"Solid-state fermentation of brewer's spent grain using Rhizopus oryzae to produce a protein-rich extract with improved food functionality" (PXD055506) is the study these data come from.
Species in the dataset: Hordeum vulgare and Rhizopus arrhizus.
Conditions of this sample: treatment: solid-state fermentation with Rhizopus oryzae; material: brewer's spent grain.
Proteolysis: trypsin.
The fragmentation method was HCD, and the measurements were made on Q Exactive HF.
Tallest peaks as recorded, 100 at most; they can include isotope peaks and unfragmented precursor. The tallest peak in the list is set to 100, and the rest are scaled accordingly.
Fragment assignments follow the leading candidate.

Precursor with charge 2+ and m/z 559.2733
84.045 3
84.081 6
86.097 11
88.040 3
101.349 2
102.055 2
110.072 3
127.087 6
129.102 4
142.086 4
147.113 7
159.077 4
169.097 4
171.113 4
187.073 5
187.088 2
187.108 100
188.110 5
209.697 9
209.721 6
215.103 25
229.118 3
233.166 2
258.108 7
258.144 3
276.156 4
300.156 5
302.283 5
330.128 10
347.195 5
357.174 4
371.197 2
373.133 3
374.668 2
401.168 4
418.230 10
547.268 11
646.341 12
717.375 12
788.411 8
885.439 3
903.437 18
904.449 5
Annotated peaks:
y1+: 147.113
y2+: 276.156
y3+: 347.195
y4+: 418.230
y5+: 547.268
y6+: 646.341
y7+: 717.375
y8+: 788.411
y9+: 903.437
b2+: 215.103
b3+: 330.128
b4+: 401.168
y1-H2O+: 129.102
y2-H2O+: 258.144
y9-H2O+: 885.439
a1+: 88.040
a2+: 187.108
internal DA-CO: 159.077
internal AV: 171.113
internal DA: 187.073
internal VE: 229.118
internal DAA: 258.108
internal AVE: 300.156
imm E-H2O: 84.045
imm K-NH3: 84.081
imm E: 102.055
a2+ M+1: 188.110
Sequence: DVDAAVEAAEK (prob. 99%)
Elemental formula: C46H76N12O20; Theoretical neutral mass: 1116.5299 Da; Precursor error: +1.9 ppm; Intensity explained: 80%; Cleavages seen: 9 of 10; Neutral mass: 1116.532 Da